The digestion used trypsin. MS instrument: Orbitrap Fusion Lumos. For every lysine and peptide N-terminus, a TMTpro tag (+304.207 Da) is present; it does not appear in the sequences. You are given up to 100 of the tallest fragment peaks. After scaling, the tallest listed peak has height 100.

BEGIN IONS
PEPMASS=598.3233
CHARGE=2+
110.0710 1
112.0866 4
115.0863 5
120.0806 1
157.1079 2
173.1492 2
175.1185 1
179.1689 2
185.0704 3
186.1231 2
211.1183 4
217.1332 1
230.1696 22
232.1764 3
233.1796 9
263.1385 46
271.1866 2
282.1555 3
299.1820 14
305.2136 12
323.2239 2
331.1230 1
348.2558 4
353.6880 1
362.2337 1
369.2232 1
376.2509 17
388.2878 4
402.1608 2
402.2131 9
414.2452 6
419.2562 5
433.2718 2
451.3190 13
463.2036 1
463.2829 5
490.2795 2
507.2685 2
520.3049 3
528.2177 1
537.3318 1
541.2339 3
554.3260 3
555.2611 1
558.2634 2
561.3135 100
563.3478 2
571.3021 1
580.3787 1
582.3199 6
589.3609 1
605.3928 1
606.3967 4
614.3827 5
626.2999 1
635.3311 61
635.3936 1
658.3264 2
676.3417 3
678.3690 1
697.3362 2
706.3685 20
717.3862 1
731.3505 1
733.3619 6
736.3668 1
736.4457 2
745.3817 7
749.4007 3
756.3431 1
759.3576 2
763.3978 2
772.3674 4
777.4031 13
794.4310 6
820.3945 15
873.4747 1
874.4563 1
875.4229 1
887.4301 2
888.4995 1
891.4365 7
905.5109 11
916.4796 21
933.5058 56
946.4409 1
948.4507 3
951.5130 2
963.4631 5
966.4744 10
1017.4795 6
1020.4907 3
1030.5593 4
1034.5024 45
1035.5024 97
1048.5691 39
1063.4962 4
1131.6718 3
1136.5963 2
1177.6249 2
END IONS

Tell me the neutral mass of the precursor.
Taking the proton mass 1.00728 off the m/z and then multiplying by 2 gives 1194.632 Da.

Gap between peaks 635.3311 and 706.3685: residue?
Delta = 71.0374; match: alanine (A) (residue mass 71.0371).

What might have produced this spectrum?
ASGDAARPF, probability 99%

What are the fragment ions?
112.0866 [imm(R-NH3)]; 120.0806 [imm(F)]; 263.1385 [y2]; 299.1820 [AAR internal]; 305.2136 [whole tag]; 331.1230 [SGDA internal]; 348.2558 [a1]; 376.2509 [b1]; 402.2131 [y3-NH3]; 463.2829 [b2]; 490.2795 [y4]; 507.2685 [b8-NH3++]; 520.3049 [b3]; 561.3135 [y5]; 635.3311 [b4]; 658.3264 [y6-H2O]; 676.3417 [y6]; 678.3690 [a5]; 706.3685 [b5]; 733.3619 [y7]; 777.4031 [b6]; 820.3945 [y8]; 905.5109 [a7]; 916.4796 [b7-NH3]; 933.5058 [b7]; 1030.5593 [b8]